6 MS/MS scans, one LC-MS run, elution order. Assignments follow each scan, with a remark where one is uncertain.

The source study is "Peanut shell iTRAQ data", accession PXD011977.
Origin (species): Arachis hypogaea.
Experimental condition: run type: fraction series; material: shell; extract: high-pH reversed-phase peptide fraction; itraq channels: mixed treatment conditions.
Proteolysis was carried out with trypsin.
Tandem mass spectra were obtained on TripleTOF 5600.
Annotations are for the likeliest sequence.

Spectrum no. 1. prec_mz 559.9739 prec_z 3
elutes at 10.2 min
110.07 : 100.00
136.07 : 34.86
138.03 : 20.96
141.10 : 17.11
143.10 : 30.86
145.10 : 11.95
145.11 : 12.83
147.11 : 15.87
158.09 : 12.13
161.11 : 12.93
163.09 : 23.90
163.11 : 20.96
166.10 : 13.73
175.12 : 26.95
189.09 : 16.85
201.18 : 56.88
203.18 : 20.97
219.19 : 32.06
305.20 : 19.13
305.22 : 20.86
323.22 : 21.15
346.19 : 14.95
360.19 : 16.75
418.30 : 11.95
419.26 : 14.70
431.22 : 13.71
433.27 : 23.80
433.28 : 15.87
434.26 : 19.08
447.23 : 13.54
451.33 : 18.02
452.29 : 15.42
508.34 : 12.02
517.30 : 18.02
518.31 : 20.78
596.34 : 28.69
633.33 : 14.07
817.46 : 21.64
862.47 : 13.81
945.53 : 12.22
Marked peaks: 110.07 imm(H), 136.07 imm(Y), 596.34 b2, 175.12 y1, 433.27 b1, 305.22 whole tag, 517.30 y5, 431.22 b4^2, 158.09 y1-NH3
Plausible peptides:
#1 [iTRAQ8plex]-QYHQALDASIAR with an M+1 precursor (prob. 45%)

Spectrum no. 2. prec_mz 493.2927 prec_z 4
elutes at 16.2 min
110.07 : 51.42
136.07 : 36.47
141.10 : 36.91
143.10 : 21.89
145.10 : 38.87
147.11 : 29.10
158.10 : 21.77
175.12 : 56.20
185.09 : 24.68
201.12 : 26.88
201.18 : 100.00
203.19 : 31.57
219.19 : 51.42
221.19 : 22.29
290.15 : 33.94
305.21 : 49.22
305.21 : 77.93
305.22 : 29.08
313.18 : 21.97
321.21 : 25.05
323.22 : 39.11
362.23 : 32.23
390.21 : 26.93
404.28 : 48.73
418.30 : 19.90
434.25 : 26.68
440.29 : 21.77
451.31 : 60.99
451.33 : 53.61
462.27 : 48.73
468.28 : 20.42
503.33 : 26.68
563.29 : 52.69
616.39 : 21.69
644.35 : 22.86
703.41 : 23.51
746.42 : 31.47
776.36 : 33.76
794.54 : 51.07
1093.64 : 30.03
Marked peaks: 175.12 y1, 794.54 b2, 362.23 b1, 390.21 y3, 703.41 y6, 616.39 y5
Plausible peptides:
#1 [iTRAQ8plex]-GK[iTRAQ8plex]LETESLLQSR with an M+1 precursor (prob. 85%)
Modifications: an iTRAQ 8-plex tag on the N-terminus and an iTRAQ 8-plex tag on K2 | Elemental formula: C71[13C]14H149N23[15N]2O27 | Monoisotopic mass: 1968.1465 Da | Residues whose order the peaks leave open: L3-E6, Q10-S11

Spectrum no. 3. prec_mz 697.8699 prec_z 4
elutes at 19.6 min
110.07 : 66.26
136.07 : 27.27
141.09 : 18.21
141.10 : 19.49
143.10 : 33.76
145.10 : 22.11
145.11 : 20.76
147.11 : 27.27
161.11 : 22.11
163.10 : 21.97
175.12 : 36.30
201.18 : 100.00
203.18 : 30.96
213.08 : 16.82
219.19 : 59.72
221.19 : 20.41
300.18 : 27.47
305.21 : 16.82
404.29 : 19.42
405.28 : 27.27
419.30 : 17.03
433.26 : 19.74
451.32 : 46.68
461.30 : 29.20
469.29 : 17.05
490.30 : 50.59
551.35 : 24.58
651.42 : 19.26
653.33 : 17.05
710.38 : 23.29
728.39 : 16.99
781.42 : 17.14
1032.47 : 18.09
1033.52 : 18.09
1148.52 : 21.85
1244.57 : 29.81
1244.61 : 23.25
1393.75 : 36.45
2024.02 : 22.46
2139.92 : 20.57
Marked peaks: 110.07 imm(H), 490.30 b3, 175.12 y1, 1244.57 y10, 136.07 imm(Y), 405.28 a2, 710.38 b5-H2O, 433.26 b2, 1032.47 y8, 781.42 b6-H2O, 653.33 y5, 728.39 b5, 305.21 whole tag
Plausible peptides:
#1 [iTRAQ8plex]-GAGHTAAELK[iTRAQ8plex]PN[Deamidated]ESYVMFTR (prob. 75%)
#2 [iTRAQ8plex]-GAGHTAAELK[iTRAQ8plex]PNESYVMFTR with an M+1 precursor (prob. 10%)
Either deamidation, or the instrument picked a heavier isotope.

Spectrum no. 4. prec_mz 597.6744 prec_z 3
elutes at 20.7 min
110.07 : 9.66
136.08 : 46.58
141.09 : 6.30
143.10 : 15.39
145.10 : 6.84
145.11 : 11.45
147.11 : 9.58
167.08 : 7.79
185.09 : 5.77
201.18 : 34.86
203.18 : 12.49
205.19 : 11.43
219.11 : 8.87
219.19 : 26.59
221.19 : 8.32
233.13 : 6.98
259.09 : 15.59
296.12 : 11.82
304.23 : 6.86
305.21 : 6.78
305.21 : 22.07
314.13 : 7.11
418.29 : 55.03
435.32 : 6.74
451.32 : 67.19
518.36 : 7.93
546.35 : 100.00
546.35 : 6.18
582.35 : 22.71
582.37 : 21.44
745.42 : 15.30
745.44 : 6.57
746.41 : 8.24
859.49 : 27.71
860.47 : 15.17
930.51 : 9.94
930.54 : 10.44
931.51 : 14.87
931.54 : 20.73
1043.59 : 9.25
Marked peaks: 451.32 y1, 418.29 b1, 136.08 imm(Y), 859.49 b5, 305.21 whole tag, 582.37 y2, 745.42 y3, 931.51 b6+i, 296.12 int PSE-H2O, 930.51 b6, 1043.59 b7, 518.36 a2, 314.13 int PSE, 546.35 b2
Plausible peptides:
#1 [iTRAQ8plex]-LQPSEAIYMK[iTRAQ8plex] with an M+3 precursor (prob. 98%)
Modifications: an iTRAQ 8-plex tag on the N-terminus and an iTRAQ 8-plex tag on K10 | Elemental formula: C67[13C]14H134N18[15N]2O22S | Monoisotopic mass: 1787.0113 Da | Residues whose order the peaks leave open: P3-E5

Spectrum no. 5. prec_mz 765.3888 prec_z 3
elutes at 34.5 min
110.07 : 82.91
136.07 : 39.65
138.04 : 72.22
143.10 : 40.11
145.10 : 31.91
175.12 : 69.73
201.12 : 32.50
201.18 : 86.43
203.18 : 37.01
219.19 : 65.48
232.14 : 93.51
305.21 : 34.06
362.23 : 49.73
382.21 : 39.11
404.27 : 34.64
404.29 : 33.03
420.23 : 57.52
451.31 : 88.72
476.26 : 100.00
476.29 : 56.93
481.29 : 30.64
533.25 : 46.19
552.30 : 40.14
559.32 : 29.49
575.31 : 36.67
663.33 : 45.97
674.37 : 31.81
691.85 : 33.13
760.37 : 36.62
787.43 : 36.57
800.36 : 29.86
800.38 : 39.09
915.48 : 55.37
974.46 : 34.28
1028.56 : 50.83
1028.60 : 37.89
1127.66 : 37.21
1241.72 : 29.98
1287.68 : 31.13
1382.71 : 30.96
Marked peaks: 232.14 y2, 110.07 imm(H), 175.12 y1, 420.23 b1, 533.25 y4, 760.37 y6, 974.46 y8, 691.85 y12^2, 1382.71 y12
Plausible peptides:
#1 [iTRAQ8plex]-N[Deamidated]QNHLPPTLVDLNWN[Deamidated]GR (prob. 40%)

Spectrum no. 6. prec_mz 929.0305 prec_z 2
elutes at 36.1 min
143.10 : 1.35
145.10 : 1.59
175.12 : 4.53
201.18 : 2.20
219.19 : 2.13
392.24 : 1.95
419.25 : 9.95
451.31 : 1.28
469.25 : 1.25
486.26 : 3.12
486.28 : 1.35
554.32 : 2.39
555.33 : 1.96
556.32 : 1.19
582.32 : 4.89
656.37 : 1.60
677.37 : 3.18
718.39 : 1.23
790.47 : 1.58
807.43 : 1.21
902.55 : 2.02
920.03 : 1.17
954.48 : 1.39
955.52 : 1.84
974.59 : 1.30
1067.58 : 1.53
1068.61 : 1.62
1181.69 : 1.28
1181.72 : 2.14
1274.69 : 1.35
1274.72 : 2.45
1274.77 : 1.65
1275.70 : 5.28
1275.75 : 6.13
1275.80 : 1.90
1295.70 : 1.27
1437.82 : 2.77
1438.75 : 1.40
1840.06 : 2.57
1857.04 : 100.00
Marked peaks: 419.25 b1, 582.32 b2, 175.12 y1, 554.32 a2, 1067.58 b6, 954.48 b5, 807.43 b4
Plausible peptides:
#1 [iTRAQ8plex]-NYPQFLAGSVSLVR with an M+2 precursor (prob. 80%)